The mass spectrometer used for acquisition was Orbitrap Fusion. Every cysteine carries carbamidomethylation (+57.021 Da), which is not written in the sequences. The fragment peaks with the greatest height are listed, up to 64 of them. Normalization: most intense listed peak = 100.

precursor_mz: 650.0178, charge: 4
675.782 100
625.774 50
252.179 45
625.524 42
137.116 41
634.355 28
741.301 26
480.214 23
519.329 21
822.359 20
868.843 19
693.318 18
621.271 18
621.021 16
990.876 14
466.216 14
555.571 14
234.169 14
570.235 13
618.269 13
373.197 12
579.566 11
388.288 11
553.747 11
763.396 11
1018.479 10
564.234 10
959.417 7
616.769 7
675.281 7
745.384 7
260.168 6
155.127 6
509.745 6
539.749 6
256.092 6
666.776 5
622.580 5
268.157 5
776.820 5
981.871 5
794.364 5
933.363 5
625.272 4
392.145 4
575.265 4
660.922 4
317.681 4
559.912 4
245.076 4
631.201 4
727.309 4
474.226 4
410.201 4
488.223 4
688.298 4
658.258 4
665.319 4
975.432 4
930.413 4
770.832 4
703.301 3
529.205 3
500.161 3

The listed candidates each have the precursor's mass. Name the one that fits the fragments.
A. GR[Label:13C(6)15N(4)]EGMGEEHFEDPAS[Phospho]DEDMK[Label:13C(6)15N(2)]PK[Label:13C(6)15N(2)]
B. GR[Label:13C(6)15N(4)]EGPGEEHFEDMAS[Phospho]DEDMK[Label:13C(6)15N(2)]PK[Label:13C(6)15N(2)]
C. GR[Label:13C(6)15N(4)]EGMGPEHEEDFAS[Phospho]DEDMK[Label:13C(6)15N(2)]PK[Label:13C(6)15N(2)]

B
Matched fragment ions of the b and y series: 12 for A, 18 for B and 11 for C.

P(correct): 99%
Peak labels: {"675.782": "b12^2", "625.774": "precursor-H3PO4^4+i", "252.179": "y2", "625.524": "precursor-H3PO4^4", "137.116": "y1-H2O", "634.355": "y5", "741.301": "b13^2", "480.214": "b9^2", "519.329": "y4", "822.359": "b8", "868.843": "b16-H3PO4^2", "693.318": "b7", "990.876": "b18-H3PO4^2", "234.169": "y2-H2O", "618.269": "b11^2", "373.197": "y6-H2O^2", "388.288": "y3", "553.747": "b10^2", "763.396": "y6", "1018.479": "y9-H3PO4", "959.417": "b9", "745.384": "y6-H2O", "260.168": "y4^2", "155.127": "y1", "509.745": "y9-H3PO4^2", "666.776": "b12-H2O^2", "268.157": "internal MK[Label:13C(6)15N(2)]", "776.820": "b14^2", "794.364": "a8", "933.363": "b17-H3PO4^2", "392.145": "internal FED", "575.265": "y10-H3PO4^2", "317.681": "y5^2", "245.076": "internal ED", "474.226": "y8-H3PO4^2", "410.201": "b4", "665.319": "a7", "770.832": "y13-H3PO4^2", "529.205": "internal HFED"}